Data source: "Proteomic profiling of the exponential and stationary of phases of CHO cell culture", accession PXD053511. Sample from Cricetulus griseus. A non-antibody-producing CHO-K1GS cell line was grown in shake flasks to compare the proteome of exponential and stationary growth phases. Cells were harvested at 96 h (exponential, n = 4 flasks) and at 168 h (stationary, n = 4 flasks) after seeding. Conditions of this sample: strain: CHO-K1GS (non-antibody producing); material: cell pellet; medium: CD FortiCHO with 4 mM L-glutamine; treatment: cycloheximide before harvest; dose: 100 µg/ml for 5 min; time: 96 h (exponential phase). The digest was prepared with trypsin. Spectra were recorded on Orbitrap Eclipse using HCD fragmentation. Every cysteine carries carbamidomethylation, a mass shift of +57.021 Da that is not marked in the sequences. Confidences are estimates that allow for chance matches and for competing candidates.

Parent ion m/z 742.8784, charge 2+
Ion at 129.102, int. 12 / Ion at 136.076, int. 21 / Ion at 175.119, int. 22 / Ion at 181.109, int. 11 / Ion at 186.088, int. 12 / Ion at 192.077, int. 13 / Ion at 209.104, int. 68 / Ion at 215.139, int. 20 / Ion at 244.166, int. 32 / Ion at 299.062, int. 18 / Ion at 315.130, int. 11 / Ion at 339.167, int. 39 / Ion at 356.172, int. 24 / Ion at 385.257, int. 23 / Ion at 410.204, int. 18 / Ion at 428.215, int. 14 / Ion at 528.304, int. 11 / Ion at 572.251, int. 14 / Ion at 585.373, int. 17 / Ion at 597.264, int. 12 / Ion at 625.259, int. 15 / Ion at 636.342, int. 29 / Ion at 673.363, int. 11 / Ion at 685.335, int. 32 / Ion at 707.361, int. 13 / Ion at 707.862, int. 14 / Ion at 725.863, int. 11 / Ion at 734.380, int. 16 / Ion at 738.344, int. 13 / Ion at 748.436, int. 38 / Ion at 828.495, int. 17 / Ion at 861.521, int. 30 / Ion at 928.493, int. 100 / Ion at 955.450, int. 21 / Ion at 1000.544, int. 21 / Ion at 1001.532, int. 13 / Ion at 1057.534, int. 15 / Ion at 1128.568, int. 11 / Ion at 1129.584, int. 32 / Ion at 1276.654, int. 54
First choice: AHFEGDGVVEGVIR [90%]
Formula: C65H101N19O21
Calculated mass: 1483.7419 Da
Mass error: +0.2 ppm
Intensity explained: 30%
Bonds covered: 6 of 13
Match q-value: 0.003
Observed mass: 1483.742 Da
Residues whose order the peaks leave open: G5-D6, G7-I13
Ions assigned: 175.119 [y1], 181.109 [a2], 209.104 [b2], 356.172 [b3], 707.361 [y13^2+], 707.862 [y13^2+ M+1], 828.495 [y8], 1000.544 [y10], 1129.584 [y11], 1276.654 [y12]